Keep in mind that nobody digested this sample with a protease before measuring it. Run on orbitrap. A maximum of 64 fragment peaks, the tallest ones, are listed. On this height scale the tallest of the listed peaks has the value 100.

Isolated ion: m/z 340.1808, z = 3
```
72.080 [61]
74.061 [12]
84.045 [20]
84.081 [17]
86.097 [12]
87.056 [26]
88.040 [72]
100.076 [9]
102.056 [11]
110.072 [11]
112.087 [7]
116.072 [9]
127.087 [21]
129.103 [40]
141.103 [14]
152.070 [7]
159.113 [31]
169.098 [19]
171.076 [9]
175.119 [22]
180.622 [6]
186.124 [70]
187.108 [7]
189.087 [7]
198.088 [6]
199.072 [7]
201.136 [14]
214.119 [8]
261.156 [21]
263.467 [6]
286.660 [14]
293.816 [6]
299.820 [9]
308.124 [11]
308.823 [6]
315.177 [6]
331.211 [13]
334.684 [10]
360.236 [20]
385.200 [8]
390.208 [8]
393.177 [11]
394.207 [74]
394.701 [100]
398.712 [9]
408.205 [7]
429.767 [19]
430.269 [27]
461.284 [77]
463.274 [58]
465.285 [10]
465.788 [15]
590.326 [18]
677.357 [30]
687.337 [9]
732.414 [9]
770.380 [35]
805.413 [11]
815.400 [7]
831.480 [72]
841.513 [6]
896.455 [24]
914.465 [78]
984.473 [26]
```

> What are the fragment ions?
y1 +R: 175.12
y3 +KG: 360.24
y3²⁺: 180.62
y4 +T: 461.28
y5 +E: 590.33
y6 +S: 677.36
y7 +Q: 805.41
b2 +NV: 214.12
b7²⁺: 394.21
y5-H2O²⁺: 286.66
y7-NH3²⁺: 394.70
b7-H2O²⁺: 385.20
a1: 87.06
a2: 186.12
immonium V: 72.08
immonium T: 74.06
immonium E-H2O: 84.05
immonium K-NH3: 84.08
immonium E: 102.06
immonium R-NH3: 112.09

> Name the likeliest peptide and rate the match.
{"NVQSETKGR": "confident"}

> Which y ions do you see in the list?
y1, y3, y4, y5, y6 and y7.

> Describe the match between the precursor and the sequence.
Theoretical m/z = 340.1807, thus error = +0.2 ppm.